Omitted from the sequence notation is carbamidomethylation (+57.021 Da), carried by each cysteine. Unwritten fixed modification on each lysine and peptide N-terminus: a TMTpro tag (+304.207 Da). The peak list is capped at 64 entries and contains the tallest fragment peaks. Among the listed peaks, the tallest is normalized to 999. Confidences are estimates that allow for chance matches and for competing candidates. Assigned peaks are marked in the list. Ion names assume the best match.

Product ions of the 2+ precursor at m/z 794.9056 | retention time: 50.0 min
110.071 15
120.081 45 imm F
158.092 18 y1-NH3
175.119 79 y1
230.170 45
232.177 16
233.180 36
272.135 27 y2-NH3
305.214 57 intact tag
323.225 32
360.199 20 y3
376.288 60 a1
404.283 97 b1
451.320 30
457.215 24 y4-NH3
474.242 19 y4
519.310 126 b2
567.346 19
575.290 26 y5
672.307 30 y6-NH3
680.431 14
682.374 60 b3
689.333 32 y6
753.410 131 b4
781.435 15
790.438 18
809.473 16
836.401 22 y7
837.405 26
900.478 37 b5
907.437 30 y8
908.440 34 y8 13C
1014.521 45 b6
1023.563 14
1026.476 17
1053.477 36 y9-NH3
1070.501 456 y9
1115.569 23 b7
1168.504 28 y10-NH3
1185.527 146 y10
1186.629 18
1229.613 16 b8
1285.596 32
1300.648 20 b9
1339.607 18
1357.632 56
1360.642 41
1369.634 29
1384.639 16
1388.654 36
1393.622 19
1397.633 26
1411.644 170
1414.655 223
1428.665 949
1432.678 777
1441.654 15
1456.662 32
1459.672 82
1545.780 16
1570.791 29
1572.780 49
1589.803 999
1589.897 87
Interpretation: VDYAFNTNANR
Conf.: very high
Other candidates: -
Modified residues: only the fixed ones | Calculated monoisotopic mass: 1587.7966 Da | Intensity explained: 30% | Bond coverage: 10 of 10 | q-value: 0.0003 | Organism: Rattus norvegicus | Measured neutral mass: 1587.797 Da

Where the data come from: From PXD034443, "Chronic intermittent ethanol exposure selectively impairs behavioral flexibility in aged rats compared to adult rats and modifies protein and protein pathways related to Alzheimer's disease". Sample: Rattus norvegicus. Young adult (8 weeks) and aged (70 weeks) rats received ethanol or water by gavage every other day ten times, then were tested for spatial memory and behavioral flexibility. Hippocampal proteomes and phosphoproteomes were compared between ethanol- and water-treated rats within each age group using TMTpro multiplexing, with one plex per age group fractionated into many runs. Recorded for this sample: material: hippocampus; time: aged (70 weeks old at start); tmt mix: ethanol gavage and water gavage rats; fraction: 2. Peptides were generated by digestion with trypsin. Instrument of acquisition: Q Exactive HF.